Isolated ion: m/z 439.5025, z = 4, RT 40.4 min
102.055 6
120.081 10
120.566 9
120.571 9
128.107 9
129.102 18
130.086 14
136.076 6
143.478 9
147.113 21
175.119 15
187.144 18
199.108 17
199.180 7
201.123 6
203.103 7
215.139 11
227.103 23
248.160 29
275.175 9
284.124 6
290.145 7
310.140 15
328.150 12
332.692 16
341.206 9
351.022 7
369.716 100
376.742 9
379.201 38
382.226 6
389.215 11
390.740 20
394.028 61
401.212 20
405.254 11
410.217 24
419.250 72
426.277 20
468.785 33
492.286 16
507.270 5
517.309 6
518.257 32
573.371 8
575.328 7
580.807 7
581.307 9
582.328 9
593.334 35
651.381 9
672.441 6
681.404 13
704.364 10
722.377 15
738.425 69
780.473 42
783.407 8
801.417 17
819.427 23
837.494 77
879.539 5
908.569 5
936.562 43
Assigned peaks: 102.055: Imm-E, 129.102: y1-H2O, 130.086: y1-NH3, 147.113: y1, 187.144: internal-TI-CO, 199.108: internal-PE-CO, 215.139: internal-TI, 227.103: internal-PE, 248.160: y2, 284.124: internal-PAD, 310.140: internal-PET-H2O, 328.150: internal-PET, 369.716: b6++, 379.201: y3, 401.212: y7-H2O++, 410.217: y7++, 419.250: b7++, 468.785: b8++, 492.286: y4, 517.309: b9++, 593.334: y5, 704.364: y6-H2O, 722.377: y6, 738.425: b6, 801.417: y7-H2O, 819.427: y7, 837.494: b7, 908.569: a8, 936.562: b8
Candidates: {"(cam)-KIRPADVVPETIMTK": "35%", "K(cam)IRPADVVPETIMTK": "25%", "KIRPAD(cam)VVPETIMTK": "10%"}
Observed mass: 1753.981 Da

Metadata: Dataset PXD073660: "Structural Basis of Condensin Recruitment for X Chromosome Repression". Species: Caenorhabditis elegans. The study asks how the C. elegans dosage compensation condensin IDC is recruited to the X chromosomes and identifies SDC-3 as an adaptor binding the DPY-27 elbow. Purified recombinant condensin IDC subcomplexes and SDC-3 fragments were cross-linked with BS3 and analysed by cross-linking mass spectrometry to support cryo-EM structural modelling. Recorded for this sample: treatment: BS3 cross-linking; dose: 0.5 mM BS3; extract: in-gel trypsin digest of cross-linked bands. Proteins were subjected to digestion with trypsin. These spectra were measured on Orbitrap Ascend.